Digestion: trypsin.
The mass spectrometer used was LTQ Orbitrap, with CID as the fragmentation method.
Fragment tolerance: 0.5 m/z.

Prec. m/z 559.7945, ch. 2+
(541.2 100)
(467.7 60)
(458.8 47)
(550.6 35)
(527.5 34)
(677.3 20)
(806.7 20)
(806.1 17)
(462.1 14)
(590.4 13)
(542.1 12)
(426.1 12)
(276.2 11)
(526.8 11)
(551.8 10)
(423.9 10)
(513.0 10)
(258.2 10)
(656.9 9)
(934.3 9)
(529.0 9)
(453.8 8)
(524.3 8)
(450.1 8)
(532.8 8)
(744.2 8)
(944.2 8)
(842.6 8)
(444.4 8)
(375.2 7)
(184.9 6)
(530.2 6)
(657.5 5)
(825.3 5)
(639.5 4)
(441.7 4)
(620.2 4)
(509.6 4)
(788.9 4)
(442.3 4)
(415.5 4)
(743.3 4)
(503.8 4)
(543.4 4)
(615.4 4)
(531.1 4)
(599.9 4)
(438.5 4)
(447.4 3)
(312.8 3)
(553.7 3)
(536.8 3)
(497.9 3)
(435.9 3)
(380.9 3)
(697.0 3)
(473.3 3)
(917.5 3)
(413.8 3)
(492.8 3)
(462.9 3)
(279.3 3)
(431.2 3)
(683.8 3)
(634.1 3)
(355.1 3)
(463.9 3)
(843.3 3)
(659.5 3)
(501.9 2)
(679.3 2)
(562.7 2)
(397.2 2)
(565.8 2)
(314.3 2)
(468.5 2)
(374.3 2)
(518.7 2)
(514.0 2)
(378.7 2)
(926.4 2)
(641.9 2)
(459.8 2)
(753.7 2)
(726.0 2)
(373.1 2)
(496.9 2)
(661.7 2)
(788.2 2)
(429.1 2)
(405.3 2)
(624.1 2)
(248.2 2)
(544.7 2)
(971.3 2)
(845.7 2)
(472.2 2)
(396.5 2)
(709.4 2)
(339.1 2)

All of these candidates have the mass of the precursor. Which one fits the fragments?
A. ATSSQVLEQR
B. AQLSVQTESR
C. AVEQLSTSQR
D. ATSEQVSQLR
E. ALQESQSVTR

Candidate E. Matching b and y ions: 3 for A, 6 for B, 3 for C, 3 for D and 18 for E.

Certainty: very high
What each peak is: 276.2 y2, 375.2 y3, 462.1 y4, 590.4 y5, 677.3 y6, 806.1 y7, 934.3 y8, 467.7 y8++, 524.3 y9++, 184.9 b2, 529.0 b5, 744.2 b7, 843.3 b8, 944.2 b9, 458.8 y8-H2O++, 825.3 b8-H2O, 926.4 b9-H2O, 550.6 precursor-H2O++, 462.9 y4 isotope